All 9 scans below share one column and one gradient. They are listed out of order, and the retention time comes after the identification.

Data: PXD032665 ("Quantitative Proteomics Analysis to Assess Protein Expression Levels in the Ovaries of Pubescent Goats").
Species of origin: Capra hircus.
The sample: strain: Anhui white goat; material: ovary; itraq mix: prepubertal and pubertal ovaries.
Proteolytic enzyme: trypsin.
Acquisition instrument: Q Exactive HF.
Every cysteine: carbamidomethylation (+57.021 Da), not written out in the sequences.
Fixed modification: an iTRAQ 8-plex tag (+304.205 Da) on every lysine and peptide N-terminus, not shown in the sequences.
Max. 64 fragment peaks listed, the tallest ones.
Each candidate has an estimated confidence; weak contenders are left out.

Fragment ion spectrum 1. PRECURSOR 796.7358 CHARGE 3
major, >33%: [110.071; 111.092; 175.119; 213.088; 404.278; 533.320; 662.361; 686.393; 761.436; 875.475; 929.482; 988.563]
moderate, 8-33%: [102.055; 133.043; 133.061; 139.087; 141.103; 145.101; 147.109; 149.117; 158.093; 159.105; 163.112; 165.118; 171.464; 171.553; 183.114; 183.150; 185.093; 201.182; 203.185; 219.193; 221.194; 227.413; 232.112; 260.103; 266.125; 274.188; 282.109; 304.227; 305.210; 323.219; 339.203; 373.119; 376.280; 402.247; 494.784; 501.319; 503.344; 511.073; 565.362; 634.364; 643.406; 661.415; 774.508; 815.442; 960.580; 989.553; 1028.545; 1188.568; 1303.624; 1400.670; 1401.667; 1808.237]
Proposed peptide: VEEVNLPDCVNEGQVQVR
Posterior probability: 0.99
Peaks accounted for: 175.119: y1, 274.188: y2, 402.247: y3, 501.319: y4, 686.393: y6, 815.442: y7, 929.482: y8, 1028.545: y9, 1188.568: y10, 1303.624: y11, 1400.670: y12, 404.278: b1, 533.320: b2, 662.361: b3, 761.436: b4, 875.475: b5, 988.563: b6, 158.093: y1-NH3, 376.280: a1, 634.364: a3, 185.093: int PD-CO, 213.088: int PD, 373.119: int PDC, 102.055: immonium E, 133.043: immonium C(cam)
Elution time: 43.0 minutes

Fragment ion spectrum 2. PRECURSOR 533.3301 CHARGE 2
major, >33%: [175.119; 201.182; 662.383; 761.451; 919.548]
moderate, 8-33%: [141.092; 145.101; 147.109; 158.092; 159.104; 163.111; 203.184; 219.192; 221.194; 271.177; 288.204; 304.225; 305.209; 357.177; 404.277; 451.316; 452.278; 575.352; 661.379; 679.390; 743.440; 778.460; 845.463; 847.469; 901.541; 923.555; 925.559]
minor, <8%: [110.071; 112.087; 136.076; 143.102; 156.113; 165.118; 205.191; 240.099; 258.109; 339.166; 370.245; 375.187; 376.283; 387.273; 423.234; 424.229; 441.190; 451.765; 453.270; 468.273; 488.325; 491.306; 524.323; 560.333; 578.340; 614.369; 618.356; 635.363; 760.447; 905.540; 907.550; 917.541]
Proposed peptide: VSSTVLR
Posterior probability: 0.99
Peaks accounted for: 175.119: y1, 288.204: y2, 387.273: y3, 488.325: y4, 575.352: y5, 662.383: y6, 404.277: b1, 491.306: b2, 578.340: b3, 679.390: b4, 778.460: b5, 158.092: y1-NH3, 271.177: y2-NH3, 370.245: y3-NH3, 560.333: b3-H2O, 661.379: b4-H2O, 760.447: b5-H2O, 376.283: a1, 524.323: precursor-H2O^2, 375.187: int SSTV, 112.087: immonium R-NH3
Elution time: 30.4 minutes

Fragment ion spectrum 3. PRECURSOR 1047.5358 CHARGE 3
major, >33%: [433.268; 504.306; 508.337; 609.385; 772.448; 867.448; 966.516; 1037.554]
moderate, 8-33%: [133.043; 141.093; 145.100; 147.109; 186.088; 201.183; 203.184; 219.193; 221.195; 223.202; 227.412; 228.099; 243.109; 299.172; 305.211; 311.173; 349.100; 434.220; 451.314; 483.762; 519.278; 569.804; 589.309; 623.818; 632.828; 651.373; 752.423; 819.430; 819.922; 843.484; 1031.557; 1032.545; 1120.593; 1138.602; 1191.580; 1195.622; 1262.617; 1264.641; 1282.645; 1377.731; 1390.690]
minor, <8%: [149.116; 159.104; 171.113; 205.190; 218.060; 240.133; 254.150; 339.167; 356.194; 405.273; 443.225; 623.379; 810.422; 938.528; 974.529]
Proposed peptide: QAFTDVATGSLGQGLGAACGMAYTGK
Posterior probability: 0.99
Peaks accounted for: 451.314: y1, 508.337: y2, 609.385: y3, 772.448: y4, 843.484: y5, 974.529: y6, 1031.557: y7, 1191.580: y8, 1262.617: y9, 433.268: b1, 504.306: b2, 651.373: b3, 752.423: b4, 867.448: b5, 966.516: b6, 1037.554: b7, 1138.602: b8, 1195.622: b9, 1282.645: b10, 1120.593: b8-H2O, 1264.641: b10-H2O, 1377.731: b11-H2O, 405.273: a1, 623.379: a3, 938.528: a6, 171.113: int VA, 186.088: int GQ, 218.060: int CG, 243.109: int GQG, 299.172: int LGQ, 349.100: int CGM, 356.194: int LGQG, 133.043: immonium C(cam), 305.211: cleaved tag
Elution time: 50.2 minutes

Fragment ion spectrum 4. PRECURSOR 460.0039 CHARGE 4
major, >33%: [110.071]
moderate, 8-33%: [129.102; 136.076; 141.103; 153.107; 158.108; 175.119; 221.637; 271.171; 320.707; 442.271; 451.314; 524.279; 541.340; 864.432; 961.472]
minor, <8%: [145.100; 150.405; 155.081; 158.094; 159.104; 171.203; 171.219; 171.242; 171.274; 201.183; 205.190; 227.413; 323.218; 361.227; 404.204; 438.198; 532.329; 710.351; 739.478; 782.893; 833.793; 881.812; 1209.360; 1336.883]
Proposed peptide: HVVVHPGPADYSVR
Posterior probability: 0.99
Peaks accounted for: 175.119: y1, 524.279: y4, 710.351: y6, 404.204: y7^2, 864.432: y8, 961.472: y9, 442.271: b1, 221.637: b1^2, 541.340: b2, 271.171: b2^2, 320.707: b3^2, 739.478: b4, 158.094: y1-NH3, 155.081: int PG, 438.198: int PGPAD, 110.071: immonium H, 136.076: immonium Y
Elution time: 28.7 minutes

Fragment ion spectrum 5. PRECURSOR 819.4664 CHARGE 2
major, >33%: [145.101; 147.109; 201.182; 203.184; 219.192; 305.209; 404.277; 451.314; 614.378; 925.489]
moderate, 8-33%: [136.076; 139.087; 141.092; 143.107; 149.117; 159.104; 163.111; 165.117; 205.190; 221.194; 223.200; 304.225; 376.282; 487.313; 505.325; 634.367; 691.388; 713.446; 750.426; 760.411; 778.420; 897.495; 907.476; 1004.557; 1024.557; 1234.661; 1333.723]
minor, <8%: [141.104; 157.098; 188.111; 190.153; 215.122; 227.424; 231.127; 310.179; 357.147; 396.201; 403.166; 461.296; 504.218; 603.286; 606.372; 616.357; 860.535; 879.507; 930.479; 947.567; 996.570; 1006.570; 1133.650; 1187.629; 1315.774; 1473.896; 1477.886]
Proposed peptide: VTEGSFVYK
Posterior probability: 0.99
Peaks accounted for: 451.314: y1, 614.378: y2, 713.446: y3, 1004.557: y6, 1234.661: y8, 404.277: b1, 505.325: b2, 634.367: b3, 691.388: b4, 778.420: b5, 925.489: b6, 1024.557: b7, 1187.629: b8, 487.313: b2-H2O, 616.357: b3-H2O, 760.411: b5-H2O, 907.476: b6-H2O, 376.282: a1, 606.372: a3, 750.426: a5, 897.495: a6, 136.076: immonium Y, 305.209: cleaved tag
Elution time: 37.6 minutes

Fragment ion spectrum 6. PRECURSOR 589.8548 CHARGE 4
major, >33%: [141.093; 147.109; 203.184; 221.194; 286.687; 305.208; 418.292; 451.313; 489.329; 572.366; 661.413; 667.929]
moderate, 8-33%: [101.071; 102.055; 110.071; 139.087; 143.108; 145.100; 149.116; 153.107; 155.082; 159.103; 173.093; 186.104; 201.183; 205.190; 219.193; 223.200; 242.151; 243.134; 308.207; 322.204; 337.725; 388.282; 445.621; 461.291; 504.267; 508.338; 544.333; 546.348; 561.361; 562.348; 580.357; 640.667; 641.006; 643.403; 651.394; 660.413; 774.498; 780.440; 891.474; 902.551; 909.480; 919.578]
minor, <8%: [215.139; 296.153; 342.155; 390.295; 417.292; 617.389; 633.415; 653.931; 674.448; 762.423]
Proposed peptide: LATALQKLEEAEK
Posterior probability: 0.99
Peaks accounted for: 451.313: y1, 580.357: y2, 651.394: y3, 780.440: y4, 909.480: y5, 418.292: b1, 489.329: b2, 661.413: b4, 774.498: b5, 902.551: b6, 667.929: b7^2, 562.348: y2-H2O, 762.423: y4-H2O, 891.474: y5-H2O, 572.366: b3-H2O, 643.403: b4-H2O, 390.295: a1, 633.415: a4, 674.448: int LQK, 101.071: immonium Q, 102.055: immonium E, 305.208: cleaved tag
Elution time: 54.6 minutes

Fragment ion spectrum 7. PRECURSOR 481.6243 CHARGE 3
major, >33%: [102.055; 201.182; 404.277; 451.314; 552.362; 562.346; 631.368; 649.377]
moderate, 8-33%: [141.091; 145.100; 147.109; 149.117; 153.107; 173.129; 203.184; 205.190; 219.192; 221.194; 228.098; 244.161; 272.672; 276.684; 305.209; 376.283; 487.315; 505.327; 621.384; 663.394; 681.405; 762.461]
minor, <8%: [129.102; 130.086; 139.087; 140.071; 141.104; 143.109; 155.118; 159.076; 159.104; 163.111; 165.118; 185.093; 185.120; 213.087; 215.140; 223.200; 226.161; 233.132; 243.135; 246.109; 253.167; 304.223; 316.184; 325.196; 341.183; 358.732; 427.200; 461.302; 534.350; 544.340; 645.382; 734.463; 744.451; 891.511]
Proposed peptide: VTGSLETK
Posterior probability: 0.99
Peaks accounted for: 451.314: y1, 226.161: y1^2, 552.362: y2, 276.684: y2^2, 681.405: y3, 404.277: b1, 505.327: b2, 562.346: b3, 649.377: b4, 762.461: b5, 891.511: b6, 663.394: y3-H2O, 487.315: b2-H2O, 544.340: b3-H2O, 631.368: b4-H2O, 744.451: b5-H2O, 376.283: a1, 534.350: a3, 621.384: a4, 734.463: a5, 159.076: int TG, 228.098: int TGS-H2O, 246.109: int TGS, 102.055: immonium E, 305.209: cleaved tag
Elution time: 30.9 minutes

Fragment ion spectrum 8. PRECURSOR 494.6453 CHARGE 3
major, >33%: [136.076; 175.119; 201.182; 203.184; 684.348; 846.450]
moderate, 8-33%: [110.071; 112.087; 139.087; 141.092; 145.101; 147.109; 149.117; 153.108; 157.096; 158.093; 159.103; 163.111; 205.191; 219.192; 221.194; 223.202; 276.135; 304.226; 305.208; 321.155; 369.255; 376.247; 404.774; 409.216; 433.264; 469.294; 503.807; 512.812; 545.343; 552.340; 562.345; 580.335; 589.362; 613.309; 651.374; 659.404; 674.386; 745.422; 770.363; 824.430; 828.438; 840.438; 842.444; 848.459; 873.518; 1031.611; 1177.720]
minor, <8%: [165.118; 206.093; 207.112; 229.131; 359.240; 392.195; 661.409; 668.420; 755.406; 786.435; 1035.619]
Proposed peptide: KAESVLAR
Posterior probability: 0.99
Peaks accounted for: 175.119: y1, 359.240: y3, 545.343: y5, 674.386: y6, 745.422: y7, 369.255: b1^2, 404.774: b2^2, 469.294: b3^2, 512.812: b4^2, 562.345: b5^2, 158.093: y1-NH3, 229.131: y2-NH3, 503.807: b4-H2O^2, 112.087: immonium R-NH3
Elution time: 28.2 minutes

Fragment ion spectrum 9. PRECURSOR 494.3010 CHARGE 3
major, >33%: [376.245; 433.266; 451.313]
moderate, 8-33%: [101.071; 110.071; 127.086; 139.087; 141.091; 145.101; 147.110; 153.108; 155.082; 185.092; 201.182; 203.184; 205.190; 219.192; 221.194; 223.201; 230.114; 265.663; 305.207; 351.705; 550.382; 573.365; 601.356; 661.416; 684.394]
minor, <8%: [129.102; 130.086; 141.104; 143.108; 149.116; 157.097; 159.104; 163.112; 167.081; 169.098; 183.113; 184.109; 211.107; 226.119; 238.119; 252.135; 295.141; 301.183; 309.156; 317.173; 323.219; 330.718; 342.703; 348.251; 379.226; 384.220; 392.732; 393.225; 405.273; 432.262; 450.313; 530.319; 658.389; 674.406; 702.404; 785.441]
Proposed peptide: AGPATTQVK
Posterior probability: 0.99
Peaks accounted for: 451.313: y1, 550.382: y2, 376.245: b1, 433.266: b2, 530.319: b3, 601.356: b4, 702.404: b5, 661.416: y3-NH3, 432.262: y5-NH3^2, 684.394: b5-H2O, 785.441: b6-H2O, 348.251: a1, 405.273: a2, 674.406: a5, 127.086: int GP-CO, 155.082: int GP, 101.071: immonium Q, 305.207: cleaved tag
Elution time: 24.8 minutes